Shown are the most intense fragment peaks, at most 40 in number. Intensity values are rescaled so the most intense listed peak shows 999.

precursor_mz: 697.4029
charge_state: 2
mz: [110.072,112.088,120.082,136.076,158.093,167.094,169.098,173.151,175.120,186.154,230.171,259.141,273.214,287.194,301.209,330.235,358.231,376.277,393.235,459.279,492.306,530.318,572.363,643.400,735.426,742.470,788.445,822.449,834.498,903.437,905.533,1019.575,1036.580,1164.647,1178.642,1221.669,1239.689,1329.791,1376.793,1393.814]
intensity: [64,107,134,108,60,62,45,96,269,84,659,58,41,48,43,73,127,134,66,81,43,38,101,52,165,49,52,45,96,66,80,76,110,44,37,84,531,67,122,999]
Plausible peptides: {"(tmt)-QTLYVANVTR": "confident, 99%"}
Elemental formula: C59[13C]4H105N16[15N]O18
Theoretical neutral mass: 1392.7928 Da
Matched intensity: 62%
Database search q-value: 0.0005
Protein's organism: Cupriavidus necator
Measured neutral mass: 1392.791 Da
Assigned peaks: 112.088 -> immonium R-NH3, 136.076 -> immonium Y, 158.093 -> y1-NH3, 175.120 -> y1, 230.171 -> cleaved tag, 259.141 -> y2-NH3, 330.235 -> a1, 358.231 -> b1, 459.279 -> b2, 572.363 -> b3, 735.426 -> b4, 822.449 -> y7, 834.498 -> b5, 905.533 -> b6, 1019.575 -> b7, 1036.580 -> y9, 1393.814 -> parent

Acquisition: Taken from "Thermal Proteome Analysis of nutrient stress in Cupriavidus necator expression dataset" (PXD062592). Organism of origin: Cupriavidus necator H16. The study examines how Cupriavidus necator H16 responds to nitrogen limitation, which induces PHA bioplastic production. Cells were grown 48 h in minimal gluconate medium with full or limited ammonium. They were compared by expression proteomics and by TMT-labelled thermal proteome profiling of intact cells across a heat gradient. Recorded for this sample: strain: H16; material: cells. Digestion of the proteins employed trypsin. The mass spectrometer used for acquisition was Q Exactive. Fragment peaks have been charge-reduced to 1+ wherever their charge could be determined.